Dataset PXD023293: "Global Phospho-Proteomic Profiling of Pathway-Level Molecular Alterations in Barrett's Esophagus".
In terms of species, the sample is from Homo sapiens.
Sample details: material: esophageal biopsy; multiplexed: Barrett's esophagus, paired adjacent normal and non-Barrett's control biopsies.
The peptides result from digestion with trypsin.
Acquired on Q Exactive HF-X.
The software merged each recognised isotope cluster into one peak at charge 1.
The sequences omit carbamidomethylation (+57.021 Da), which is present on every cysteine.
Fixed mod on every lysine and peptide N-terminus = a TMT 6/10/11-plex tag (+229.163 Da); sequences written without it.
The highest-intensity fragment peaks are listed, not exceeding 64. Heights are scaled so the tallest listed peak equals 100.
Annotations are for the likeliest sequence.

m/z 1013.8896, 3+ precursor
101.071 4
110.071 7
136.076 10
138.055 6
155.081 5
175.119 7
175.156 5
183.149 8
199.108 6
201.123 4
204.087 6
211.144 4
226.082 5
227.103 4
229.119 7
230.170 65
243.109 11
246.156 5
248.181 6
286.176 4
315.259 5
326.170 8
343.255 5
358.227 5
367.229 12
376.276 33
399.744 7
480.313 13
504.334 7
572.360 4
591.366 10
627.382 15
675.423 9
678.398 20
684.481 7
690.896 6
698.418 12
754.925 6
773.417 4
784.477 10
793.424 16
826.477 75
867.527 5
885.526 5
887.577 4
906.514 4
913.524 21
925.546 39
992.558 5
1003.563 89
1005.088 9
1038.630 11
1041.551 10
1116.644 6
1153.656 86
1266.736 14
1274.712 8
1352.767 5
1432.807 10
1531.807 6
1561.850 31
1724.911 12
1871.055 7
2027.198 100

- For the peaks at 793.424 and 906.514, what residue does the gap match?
  For a gap of 113.090, the match is leucine or isoleucine (L/I), with residue mass 113.084.

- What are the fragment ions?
  376.276: y1 +K, 504.334: y2 +Q, 591.366: y3 +S, 678.398: y4 +S, 793.424: y5 +D, 906.514: y6 +L, 1003.563: y7 +P, 1116.644: y8 +L, 1274.712: y10 +GT, 1531.807: y13 +ADA, 367.229: b1 +H, 480.313: b2 +L, 627.382: b3 +F, 698.418: b4 +A, 826.477: b5 +Q, 925.546: b6 +V, 1038.630: b7 +L, 1153.656: b8 +D, 1266.736: b9 +I, 690.896: b10^2 +N, 754.925: b11^2 +Q, 183.149: LP-28 internal, 201.123: LD-28 internal, 211.144: LP internal, 229.119: LD internal, 243.109: NQ internal, 326.170: PLD internal, 101.071: immonium Q, 110.071: immonium H, 230.170: whole tag

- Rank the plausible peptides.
  HLFAQVLDINQADAGTLPLDSSQK
Certainty: 99%

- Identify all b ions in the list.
  b1, b2, b3, b4, b5, b6, b7, b8, b9, b10 and b11.

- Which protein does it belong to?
  Dual oxidase 2 (DUOX2, Q9NRD8), residues 774 to 797.